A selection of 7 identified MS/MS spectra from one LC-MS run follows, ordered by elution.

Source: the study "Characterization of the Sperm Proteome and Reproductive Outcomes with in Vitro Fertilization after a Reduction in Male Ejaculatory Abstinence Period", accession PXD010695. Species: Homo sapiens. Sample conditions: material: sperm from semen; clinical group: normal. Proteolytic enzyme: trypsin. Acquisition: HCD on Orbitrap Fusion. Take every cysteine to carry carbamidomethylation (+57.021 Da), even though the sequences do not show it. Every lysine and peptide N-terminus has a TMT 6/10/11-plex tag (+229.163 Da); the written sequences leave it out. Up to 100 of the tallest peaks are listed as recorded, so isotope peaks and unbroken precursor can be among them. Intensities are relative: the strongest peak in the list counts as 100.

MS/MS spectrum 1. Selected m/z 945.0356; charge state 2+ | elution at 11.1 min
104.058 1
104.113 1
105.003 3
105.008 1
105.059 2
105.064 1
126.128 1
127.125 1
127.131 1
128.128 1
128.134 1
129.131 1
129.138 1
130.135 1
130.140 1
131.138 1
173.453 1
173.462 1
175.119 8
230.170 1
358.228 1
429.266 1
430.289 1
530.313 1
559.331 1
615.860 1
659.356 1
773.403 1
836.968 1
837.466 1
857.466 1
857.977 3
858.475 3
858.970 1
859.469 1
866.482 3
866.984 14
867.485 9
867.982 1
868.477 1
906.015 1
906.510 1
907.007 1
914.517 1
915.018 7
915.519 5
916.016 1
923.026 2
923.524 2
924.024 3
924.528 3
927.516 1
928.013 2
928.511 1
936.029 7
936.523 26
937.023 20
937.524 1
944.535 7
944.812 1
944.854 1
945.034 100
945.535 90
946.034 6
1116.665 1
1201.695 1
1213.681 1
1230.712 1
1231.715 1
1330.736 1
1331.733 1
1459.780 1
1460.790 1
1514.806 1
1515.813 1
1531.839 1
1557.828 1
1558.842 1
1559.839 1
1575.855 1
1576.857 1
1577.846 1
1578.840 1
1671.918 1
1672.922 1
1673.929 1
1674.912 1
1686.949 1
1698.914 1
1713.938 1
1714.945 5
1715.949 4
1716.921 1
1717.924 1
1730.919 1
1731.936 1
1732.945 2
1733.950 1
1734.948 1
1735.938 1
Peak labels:
m/z 175.119: y1
m/z 430.289: y3
m/z 559.331: y4
m/z 1116.665: y7
m/z 1230.712: y8
m/z 615.860: y8²⁺
m/z 1531.839: y11
m/z 358.228: b1
m/z 429.266: b2
m/z 530.313: b3
m/z 659.356: b4
m/z 773.403: b5
m/z 1201.695: b7
m/z 1330.736: b8
m/z 1459.780: b9
m/z 1558.842: b10
m/z 1714.945: b11
m/z 857.977: b11²⁺
m/z 1213.681: y8-NH3
m/z 1514.806: y11-NH3
m/z 1686.949: a11
m/z 936.029: precursor-H2O²⁺
m/z 936.523: precursor-NH3²⁺
m/z 945.034: precursor²⁺
m/z 230.170: tag ion
m/z 126.128: reporter ion
m/z 127.125: reporter ion
m/z 127.131: reporter ion
m/z 128.128: reporter ion
m/z 128.134: reporter ion
m/z 129.131: reporter ion
m/z 129.138: reporter ion
m/z 130.135: reporter ion
m/z 130.140: reporter ion
m/z 131.138: reporter ion
m/z 858.475: b11²⁺ M+1
m/z 858.970: b11²⁺ M+2
m/z 859.469: b11²⁺ M+3
m/z 937.023: precursor-NH3²⁺ M+1
m/z 937.524: precursor-NH3²⁺ M+2
m/z 945.535: precursor²⁺ M+1
m/z 946.034: precursor²⁺ M+2
m/z 1231.715: y8 M+1
m/z 1331.733: b8 M+1
m/z 1460.790: b9 M+1
m/z 1515.813: y11-NH3 M+1
m/z 1559.839: b10 M+1
m/z 1715.949: b11 M+1
Putative IDs:
#1 QATENAKEEVRR (prob. 99%)

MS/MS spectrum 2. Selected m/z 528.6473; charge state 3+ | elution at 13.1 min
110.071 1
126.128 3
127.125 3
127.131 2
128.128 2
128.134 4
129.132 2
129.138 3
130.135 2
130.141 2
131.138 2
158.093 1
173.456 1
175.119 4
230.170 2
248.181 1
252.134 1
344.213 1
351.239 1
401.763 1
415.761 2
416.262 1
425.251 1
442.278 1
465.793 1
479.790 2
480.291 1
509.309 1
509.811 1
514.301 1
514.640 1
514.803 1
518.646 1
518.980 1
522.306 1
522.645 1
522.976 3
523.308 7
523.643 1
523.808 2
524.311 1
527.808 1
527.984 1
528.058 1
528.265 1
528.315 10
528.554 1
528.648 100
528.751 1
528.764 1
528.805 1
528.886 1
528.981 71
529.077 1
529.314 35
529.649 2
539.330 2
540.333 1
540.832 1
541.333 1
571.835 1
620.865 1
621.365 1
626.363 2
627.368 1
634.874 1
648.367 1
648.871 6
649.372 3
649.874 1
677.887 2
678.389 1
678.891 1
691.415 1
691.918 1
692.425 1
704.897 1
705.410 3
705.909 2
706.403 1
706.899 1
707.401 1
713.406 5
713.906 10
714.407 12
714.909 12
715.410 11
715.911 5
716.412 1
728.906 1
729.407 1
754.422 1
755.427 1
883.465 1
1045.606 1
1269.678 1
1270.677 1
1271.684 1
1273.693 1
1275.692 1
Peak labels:
m/z 175.119: y1
m/z 442.278: y4
m/z 539.330: y5
m/z 626.363: y6
m/z 754.422: y7
m/z 883.465: y8
m/z 620.865: y9²⁺
m/z 344.213: b1
m/z 351.239: b2²⁺
m/z 415.761: b3²⁺
m/z 479.790: b4²⁺
m/z 1045.606: b5
m/z 523.308: b5²⁺
m/z 571.835: b6²⁺
m/z 648.871: b8²⁺
m/z 705.410: b9²⁺
m/z 158.093: y1-NH3
m/z 425.251: y4-NH3
m/z 522.306: y5-NH3
m/z 514.301: b5-H2O²⁺
m/z 522.645: precursor-H2O³⁺
m/z 522.976: precursor-NH3³⁺
m/z 528.648: precursor³⁺
m/z 252.134: internal PPG
m/z 230.170: tag ion
m/z 126.128: reporter ion
m/z 127.125: reporter ion
m/z 127.131: reporter ion
m/z 128.128: reporter ion
m/z 128.134: reporter ion
m/z 129.132: reporter ion
m/z 129.138: reporter ion
m/z 130.135: reporter ion
m/z 130.141: reporter ion
m/z 131.138: reporter ion
m/z 416.262: b3²⁺ M+1
m/z 480.291: b4²⁺ M+1
m/z 514.803: b5-H2O²⁺ M+1
m/z 523.808: b5²⁺ M+1
m/z 524.311: b5²⁺ M+2
m/z 540.333: y5 M+1
m/z 541.333: y5 M+2
m/z 621.365: y9²⁺ M+1
m/z 627.368: y6 M+1
m/z 649.372: b8²⁺ M+1
m/z 649.874: b8²⁺ M+2
m/z 705.909: b9²⁺ M+1
m/z 755.427: y7 M+1
Putative IDs:
#1 NKEQSPPGLR (prob. 99%)

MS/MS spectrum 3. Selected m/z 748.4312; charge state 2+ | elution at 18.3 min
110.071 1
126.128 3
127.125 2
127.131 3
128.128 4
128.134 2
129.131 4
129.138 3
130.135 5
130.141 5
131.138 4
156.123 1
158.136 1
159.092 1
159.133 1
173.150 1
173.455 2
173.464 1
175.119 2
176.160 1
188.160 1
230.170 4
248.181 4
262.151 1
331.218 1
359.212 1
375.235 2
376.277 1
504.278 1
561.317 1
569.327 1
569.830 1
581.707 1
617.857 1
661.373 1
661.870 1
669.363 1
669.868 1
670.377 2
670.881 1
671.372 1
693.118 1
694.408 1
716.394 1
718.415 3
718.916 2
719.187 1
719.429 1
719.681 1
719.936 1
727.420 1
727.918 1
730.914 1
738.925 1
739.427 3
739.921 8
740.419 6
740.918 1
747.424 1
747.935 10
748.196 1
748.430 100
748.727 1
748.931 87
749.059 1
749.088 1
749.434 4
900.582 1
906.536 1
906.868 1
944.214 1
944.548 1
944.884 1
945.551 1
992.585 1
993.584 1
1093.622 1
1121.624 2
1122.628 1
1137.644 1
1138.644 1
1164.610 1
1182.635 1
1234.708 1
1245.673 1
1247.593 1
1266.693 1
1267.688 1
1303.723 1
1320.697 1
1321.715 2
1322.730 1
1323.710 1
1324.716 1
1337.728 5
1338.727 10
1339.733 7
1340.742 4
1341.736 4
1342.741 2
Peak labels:
m/z 175.119: y1
m/z 262.151: y2
m/z 375.235: y3
m/z 504.278: y4
m/z 1137.644: y7
m/z 569.327: y7²⁺
m/z 359.212: b1
m/z 992.585: b4
m/z 1121.624: b5
m/z 561.317: b5²⁺
m/z 1234.708: b6
m/z 617.857: b6²⁺
m/z 661.373: b7²⁺
m/z 1303.723: b7-H2O
m/z 331.218: a1
m/z 1093.622: a5
m/z 739.427: precursor-H2O²⁺
m/z 739.921: precursor-NH3²⁺
m/z 748.430: precursor²⁺
m/z 230.170: tag ion
m/z 126.128: reporter ion
m/z 127.125: reporter ion
m/z 127.131: reporter ion
m/z 128.128: reporter ion
m/z 128.134: reporter ion
m/z 129.131: reporter ion
m/z 129.138: reporter ion
m/z 130.135: reporter ion
m/z 130.141: reporter ion
m/z 131.138: reporter ion
m/z 569.830: y7²⁺ M+1
m/z 661.870: b7²⁺ M+1
m/z 740.419: precursor-NH3²⁺ M+1
m/z 740.918: precursor-NH3²⁺ M+2
m/z 748.931: precursor²⁺ M+1
m/z 749.434: precursor²⁺ M+2
m/z 993.584: b4 M+1
m/z 1122.628: b5 M+1
m/z 1138.644: y7 M+1
Putative IDs:
#1 EFKEEISR (prob. 99%)

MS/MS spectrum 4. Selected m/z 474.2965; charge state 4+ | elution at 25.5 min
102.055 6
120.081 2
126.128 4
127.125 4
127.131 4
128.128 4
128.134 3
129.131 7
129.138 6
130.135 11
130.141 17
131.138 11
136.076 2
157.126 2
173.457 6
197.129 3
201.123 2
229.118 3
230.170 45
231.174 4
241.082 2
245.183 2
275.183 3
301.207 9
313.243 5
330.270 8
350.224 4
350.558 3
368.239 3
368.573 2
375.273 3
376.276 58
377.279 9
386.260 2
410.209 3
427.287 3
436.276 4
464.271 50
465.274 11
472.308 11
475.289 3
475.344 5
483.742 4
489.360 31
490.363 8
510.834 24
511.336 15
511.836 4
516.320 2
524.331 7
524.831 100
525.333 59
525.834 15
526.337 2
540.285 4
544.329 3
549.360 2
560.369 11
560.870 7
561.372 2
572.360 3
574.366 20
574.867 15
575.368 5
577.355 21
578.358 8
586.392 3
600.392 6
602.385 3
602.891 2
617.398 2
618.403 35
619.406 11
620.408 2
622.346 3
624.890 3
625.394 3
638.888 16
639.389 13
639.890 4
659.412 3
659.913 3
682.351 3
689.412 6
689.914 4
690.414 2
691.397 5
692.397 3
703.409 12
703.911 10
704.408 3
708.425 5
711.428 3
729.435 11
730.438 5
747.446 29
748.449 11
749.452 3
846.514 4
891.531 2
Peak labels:
m/z 376.276: y1
m/z 489.360: y2
m/z 245.183: y2²⁺
m/z 618.403: y3
m/z 747.446: y4
m/z 846.514: y5
m/z 602.385: y6²⁺
m/z 659.412: y7²⁺
m/z 301.207: b1
m/z 464.271: b2
m/z 577.355: b3
m/z 691.397: b4
m/z 524.831: b5²⁺
m/z 574.366: b6²⁺
m/z 638.888: b7²⁺
m/z 703.409: b8²⁺
m/z 600.392: y3-H2O
m/z 729.435: y4-H2O
m/z 516.320: b5-NH3²⁺
m/z 436.276: a2
m/z 549.360: a3
m/z 201.123: internal VE-CO
m/z 229.118: internal VE
m/z 472.308: internal NK
m/z 102.055: imm(E)
m/z 136.076: imm(Y)
m/z 230.170: tag ion
m/z 126.128: reporter ion
m/z 127.125: reporter ion
m/z 127.131: reporter ion
m/z 128.128: reporter ion
m/z 128.134: reporter ion
m/z 129.131: reporter ion
m/z 129.138: reporter ion
m/z 130.135: reporter ion
m/z 130.141: reporter ion
m/z 131.138: reporter ion
m/z 231.174: tag ion M+1
m/z 377.279: y1 M+1
m/z 465.274: b2 M+1
m/z 490.363: y2 M+1
m/z 525.333: b5²⁺ M+1
m/z 525.834: b5²⁺ M+2
m/z 526.337: b5²⁺ M+3
m/z 574.867: b6²⁺ M+1
m/z 575.368: b6²⁺ M+2
m/z 578.358: b3 M+1
m/z 602.891: y6²⁺ M+1
m/z 619.406: y3 M+1
m/z 620.408: y3 M+2
m/z 639.389: b7²⁺ M+1
m/z 639.890: b7²⁺ M+2
m/z 659.913: y7²⁺ M+1
m/z 692.397: b4 M+1
m/z 703.911: b8²⁺ M+1
m/z 704.408: b8²⁺ M+2
m/z 730.438: y4-H2O M+1
m/z 748.449: y4 M+1
m/z 749.452: y4 M+2
Putative IDs:
#1 AYINKVEELK (prob. 99%)

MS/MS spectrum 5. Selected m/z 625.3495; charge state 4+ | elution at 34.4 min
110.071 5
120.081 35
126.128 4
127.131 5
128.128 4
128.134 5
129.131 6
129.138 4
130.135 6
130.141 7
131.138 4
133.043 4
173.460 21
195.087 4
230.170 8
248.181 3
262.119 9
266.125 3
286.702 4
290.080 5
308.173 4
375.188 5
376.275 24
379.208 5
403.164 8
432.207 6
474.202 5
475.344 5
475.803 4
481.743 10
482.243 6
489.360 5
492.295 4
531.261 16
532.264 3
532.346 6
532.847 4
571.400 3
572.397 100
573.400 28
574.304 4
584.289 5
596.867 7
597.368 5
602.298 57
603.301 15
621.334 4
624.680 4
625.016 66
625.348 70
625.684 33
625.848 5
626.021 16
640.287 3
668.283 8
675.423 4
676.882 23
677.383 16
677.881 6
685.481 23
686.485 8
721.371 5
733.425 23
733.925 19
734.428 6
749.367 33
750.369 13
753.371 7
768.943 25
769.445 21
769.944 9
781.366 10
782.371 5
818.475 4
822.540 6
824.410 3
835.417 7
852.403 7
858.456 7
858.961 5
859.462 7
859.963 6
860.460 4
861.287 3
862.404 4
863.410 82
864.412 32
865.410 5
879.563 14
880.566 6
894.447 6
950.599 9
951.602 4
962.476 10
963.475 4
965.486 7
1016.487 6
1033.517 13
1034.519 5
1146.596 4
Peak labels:
m/z 376.275: y1
m/z 475.344: y2
m/z 572.397: y3
m/z 286.702: y3²⁺
m/z 685.481: y4
m/z 822.540: y5
m/z 879.563: y6
m/z 950.599: y7
m/z 475.803: y7²⁺
m/z 532.346: y8²⁺
m/z 596.867: y9²⁺
m/z 676.882: y10²⁺
m/z 733.425: y11²⁺
m/z 768.943: y12²⁺
m/z 818.475: y13²⁺
m/z 531.261: b3
m/z 602.298: b4
m/z 749.367: b5
m/z 863.410: b6
m/z 962.476: b7
m/z 1033.517: b8
m/z 1146.596: b9
m/z 584.289: b4-H2O
m/z 1016.487: b8-NH3
m/z 574.304: a4
m/z 721.371: a5
m/z 835.417: a6
m/z 195.087: internal GH
m/z 262.119: internal FN
m/z 266.125: internal AGH
m/z 290.080: internal CE
m/z 308.173: internal GHL
m/z 379.208: internal LAGH
m/z 403.164: internal LCE
m/z 474.202: internal ALCE
m/z 110.071: imm(H)
m/z 120.081: imm(F)
m/z 133.043: imm(C(cam))
m/z 230.170: tag ion
m/z 126.128: reporter ion
m/z 127.131: reporter ion
m/z 128.128: reporter ion
m/z 128.134: reporter ion
m/z 129.131: reporter ion
m/z 129.138: reporter ion
m/z 130.135: reporter ion
m/z 130.141: reporter ion
m/z 131.138: reporter ion
m/z 532.264: b3 M+1
m/z 532.847: y8²⁺ M+1
m/z 573.400: y3 M+1
m/z 597.368: y9²⁺ M+1
m/z 603.301: b4 M+1
m/z 677.383: y10²⁺ M+1
m/z 677.881: y10²⁺ M+2
m/z 686.485: y4 M+1
m/z 733.925: y11²⁺ M+1
m/z 734.428: y11²⁺ M+2
m/z 750.369: b5 M+1
m/z 769.445: y12²⁺ M+1
m/z 769.944: y12²⁺ M+2
m/z 864.412: b6 M+1
m/z 865.410: b6 M+2
m/z 880.566: y6 M+1
m/z 951.602: y7 M+1
m/z 963.475: b7 M+1
m/z 1034.519: b8 M+1
Putative IDs:
#1 DGEAFNVALCELAGHLPVK (prob. 90%)

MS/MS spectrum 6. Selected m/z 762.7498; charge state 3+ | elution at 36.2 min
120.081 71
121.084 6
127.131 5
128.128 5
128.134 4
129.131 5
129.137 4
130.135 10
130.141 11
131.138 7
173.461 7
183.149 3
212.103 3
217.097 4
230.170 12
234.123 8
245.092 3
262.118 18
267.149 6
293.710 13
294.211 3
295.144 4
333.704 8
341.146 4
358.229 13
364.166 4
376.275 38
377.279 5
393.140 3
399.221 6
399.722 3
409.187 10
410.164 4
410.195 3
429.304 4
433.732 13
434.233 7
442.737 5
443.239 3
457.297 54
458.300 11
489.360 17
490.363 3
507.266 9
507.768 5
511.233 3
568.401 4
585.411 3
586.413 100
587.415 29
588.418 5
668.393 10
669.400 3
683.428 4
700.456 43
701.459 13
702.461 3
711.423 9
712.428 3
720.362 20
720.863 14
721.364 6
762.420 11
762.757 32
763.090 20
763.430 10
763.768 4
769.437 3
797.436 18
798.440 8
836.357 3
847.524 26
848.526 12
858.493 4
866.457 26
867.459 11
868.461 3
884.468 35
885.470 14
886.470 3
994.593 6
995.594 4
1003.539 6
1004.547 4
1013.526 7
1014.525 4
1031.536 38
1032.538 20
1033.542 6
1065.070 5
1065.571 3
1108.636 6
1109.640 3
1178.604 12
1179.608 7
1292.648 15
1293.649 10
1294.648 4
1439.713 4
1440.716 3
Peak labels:
m/z 376.275: y1
m/z 489.360: y2
m/z 586.413: y3
m/z 293.710: y3²⁺
m/z 700.456: y4
m/z 847.524: y5
m/z 994.593: y6
m/z 1108.636: y7
m/z 358.229: b1
m/z 457.297: b2
m/z 668.393: b4
m/z 797.436: b5
m/z 884.468: b6
m/z 1031.536: b7
m/z 1178.604: b8
m/z 1292.648: b9
m/z 1439.713: b10
m/z 568.401: y3-H2O
m/z 683.428: y4-NH3
m/z 866.457: b6-H2O
m/z 1013.526: b7-H2O
m/z 429.304: a2
m/z 769.437: a5
m/z 1003.539: a7
m/z 212.103: internal PN
m/z 234.123: internal FN-CO
m/z 262.118: internal FN
m/z 267.149: internal FF-CO
m/z 295.144: internal FF
m/z 341.146: internal PNE
m/z 409.187: internal FFN
m/z 120.081: imm(F)
m/z 230.170: tag ion
m/z 127.131: reporter ion
m/z 128.128: reporter ion
m/z 128.134: reporter ion
m/z 129.131: reporter ion
m/z 129.137: reporter ion
m/z 130.135: reporter ion
m/z 130.141: reporter ion
m/z 131.138: reporter ion
m/z 121.084: imm(F) M+1
m/z 294.211: y3²⁺ M+1
m/z 377.279: y1 M+1
m/z 458.300: b2 M+1
m/z 490.363: y2 M+1
m/z 587.415: y3 M+1
m/z 588.418: y3 M+2
m/z 669.400: b4 M+1
m/z 701.459: y4 M+1
m/z 702.461: y4 M+2
m/z 798.440: b5 M+1
m/z 848.526: y5 M+1
m/z 867.459: b6-H2O M+1
m/z 868.461: b6-H2O M+2
m/z 885.470: b6 M+1
m/z 886.470: b6 M+2
m/z 995.594: y6 M+1
m/z 1004.547: a7 M+1
m/z 1014.525: b7-H2O M+1
m/z 1032.538: b7 M+1
m/z 1033.542: b7 M+2
m/z 1109.640: y7 M+1
m/z 1179.608: b8 M+1
m/z 1293.649: b9 M+1
m/z 1294.648: b9 M+2
m/z 1440.716: b10 M+1
Putative IDs:
#1 QVPNESFFNFFNPLK (prob. 99%)

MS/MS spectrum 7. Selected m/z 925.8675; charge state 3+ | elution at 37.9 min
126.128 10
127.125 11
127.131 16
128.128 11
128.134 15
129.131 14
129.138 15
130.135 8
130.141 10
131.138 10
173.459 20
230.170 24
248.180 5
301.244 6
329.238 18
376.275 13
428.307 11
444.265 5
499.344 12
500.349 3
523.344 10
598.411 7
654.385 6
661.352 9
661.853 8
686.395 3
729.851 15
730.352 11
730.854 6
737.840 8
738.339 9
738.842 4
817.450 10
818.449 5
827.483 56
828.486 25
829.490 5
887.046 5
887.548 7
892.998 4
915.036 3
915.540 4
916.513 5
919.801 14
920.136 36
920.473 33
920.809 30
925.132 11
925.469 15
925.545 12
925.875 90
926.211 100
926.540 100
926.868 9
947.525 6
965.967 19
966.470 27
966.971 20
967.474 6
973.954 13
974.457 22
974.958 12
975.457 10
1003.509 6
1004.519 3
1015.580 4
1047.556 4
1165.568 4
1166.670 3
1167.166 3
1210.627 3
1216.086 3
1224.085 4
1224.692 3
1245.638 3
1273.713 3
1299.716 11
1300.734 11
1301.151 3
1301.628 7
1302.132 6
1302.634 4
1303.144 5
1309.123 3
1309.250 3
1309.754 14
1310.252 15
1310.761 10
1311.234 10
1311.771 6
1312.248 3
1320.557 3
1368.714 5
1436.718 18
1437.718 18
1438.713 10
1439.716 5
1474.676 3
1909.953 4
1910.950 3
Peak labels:
m/z 376.275: y1
m/z 947.525: y6
m/z 887.046: y11²⁺
m/z 1166.670: y16²⁺
m/z 329.238: b1
m/z 444.265: b2
m/z 686.395: b4
m/z 1003.509: b7
m/z 1245.638: b9
m/z 915.036: b12²⁺
m/z 301.244: a1
m/z 230.170: tag ion
m/z 126.128: reporter ion
m/z 127.125: reporter ion
m/z 127.131: reporter ion
m/z 128.128: reporter ion
m/z 128.134: reporter ion
m/z 129.131: reporter ion
m/z 129.138: reporter ion
m/z 130.135: reporter ion
m/z 130.141: reporter ion
m/z 131.138: reporter ion
m/z 887.548: y11²⁺ M+1
m/z 915.540: b12²⁺ M+1
m/z 1004.519: b7 M+1
m/z 1167.166: y16²⁺ M+1
Putative IDs:
#1 VDELTTDLEILKAEIEEK (prob. 90%)